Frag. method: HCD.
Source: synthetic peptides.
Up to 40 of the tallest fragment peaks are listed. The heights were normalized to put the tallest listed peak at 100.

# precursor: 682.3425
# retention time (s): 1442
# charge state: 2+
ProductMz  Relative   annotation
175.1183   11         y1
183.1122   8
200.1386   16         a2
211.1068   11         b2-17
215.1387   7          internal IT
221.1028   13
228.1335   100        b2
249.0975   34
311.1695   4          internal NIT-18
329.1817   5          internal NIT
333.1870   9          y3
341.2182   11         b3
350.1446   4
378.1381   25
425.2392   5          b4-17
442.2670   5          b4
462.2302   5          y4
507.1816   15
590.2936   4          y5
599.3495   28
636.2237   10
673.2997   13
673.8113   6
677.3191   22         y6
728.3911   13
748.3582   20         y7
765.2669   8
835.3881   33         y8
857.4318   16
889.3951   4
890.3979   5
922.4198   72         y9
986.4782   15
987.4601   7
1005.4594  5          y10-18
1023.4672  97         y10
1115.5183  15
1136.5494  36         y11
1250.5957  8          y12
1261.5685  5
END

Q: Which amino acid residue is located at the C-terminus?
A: R, arginine.

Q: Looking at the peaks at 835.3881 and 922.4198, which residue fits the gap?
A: The separation is 87.0317, consistent with serine (S) at residue mass 87.0320.

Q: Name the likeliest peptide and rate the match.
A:
  INITSSASQEGTR (confidence 0.99)